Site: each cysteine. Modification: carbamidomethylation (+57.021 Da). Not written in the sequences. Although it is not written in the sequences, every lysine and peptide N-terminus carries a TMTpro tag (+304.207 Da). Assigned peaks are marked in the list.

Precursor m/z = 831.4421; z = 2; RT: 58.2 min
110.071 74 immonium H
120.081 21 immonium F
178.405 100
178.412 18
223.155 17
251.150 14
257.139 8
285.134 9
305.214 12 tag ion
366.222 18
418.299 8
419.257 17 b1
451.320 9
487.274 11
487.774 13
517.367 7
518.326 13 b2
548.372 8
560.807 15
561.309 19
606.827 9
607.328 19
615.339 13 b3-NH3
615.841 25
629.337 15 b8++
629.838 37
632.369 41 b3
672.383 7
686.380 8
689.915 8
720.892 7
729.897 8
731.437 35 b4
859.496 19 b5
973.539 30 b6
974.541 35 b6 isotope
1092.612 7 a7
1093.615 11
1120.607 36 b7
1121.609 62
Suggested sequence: NVNVQNFHISW
Assignment confidence: 0.99
Elemental formula: C70[13C]7H113N19[15N]2O20
Monoisotopic mass: 1660.8646 Da
Matched intensity: 44%
Cleavages seen: 8 of 10
Neutral mass: 1660.870 Da
Cleavage: one end was not made by the enzyme

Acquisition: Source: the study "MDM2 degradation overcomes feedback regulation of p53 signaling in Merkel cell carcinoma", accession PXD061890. Sample origin: Homo sapiens. Cleavage enzyme: trypsin. Instrument = Orbitrap Fusion Lumos; fragmentation = HCD.